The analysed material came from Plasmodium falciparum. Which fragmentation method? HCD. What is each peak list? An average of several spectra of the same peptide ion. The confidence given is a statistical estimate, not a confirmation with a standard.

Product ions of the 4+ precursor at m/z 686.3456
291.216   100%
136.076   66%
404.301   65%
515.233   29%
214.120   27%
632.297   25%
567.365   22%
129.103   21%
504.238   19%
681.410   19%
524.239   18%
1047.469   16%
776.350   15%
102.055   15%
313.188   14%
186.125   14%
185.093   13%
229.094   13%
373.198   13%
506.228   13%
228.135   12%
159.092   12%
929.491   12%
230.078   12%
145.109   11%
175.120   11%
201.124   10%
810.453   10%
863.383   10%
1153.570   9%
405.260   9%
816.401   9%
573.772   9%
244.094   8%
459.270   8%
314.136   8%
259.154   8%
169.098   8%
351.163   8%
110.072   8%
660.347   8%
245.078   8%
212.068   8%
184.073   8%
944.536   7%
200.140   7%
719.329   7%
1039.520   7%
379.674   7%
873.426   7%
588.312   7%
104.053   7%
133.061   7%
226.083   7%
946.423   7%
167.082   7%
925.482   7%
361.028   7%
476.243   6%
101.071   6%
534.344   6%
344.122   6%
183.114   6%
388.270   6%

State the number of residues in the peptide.
22 residues long.

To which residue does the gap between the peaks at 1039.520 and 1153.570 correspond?
The step is 114.050; asparagine (N) has residue mass 114.043 and matches it.

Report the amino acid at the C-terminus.
K (lysine).

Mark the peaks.
291.22 -> y1, 404.30 -> y2, 567.37 -> y3, 681.41 -> y4, 810.45 -> y5, 925.48 -> y6, 1039.52 -> y7, 1153.57 -> y8, 259.15 -> b1, 373.20 -> b2, 504.24 -> b3, 632.30 -> b4, 719.33 -> b5, 776.35 -> b6, 863.38 -> b7, 946.42 -> b8-H2O, 1047.47 -> b9-H2O, 476.24 -> a3, 183.11 -> int. TV-H2O, 186.13 -> int. VN-CO, 200.14 -> int. LN-CO, 201.12 -> int. TV, 214.12 -> int. VN, 226.08 -> int. EN-H2O, 228.14 -> int. LN, 229.09 -> int. NN, 230.08 -> int. ND, 244.09 -> int. EN, 245.08 -> int. DE, 313.19 -> int. VVN, 344.12 -> int. NND, 101.07 -> imm. Q, 102.06 -> imm. E, 104.05 -> imm. M, 136.08 -> imm. Y, 145.11 -> cleaved tag

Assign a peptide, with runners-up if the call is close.
[+144.1021]-NNMQSGSTTVVNVLNNDENYIK[+144.1021]
Reliability: near certain, 99%
Not ruled out: none close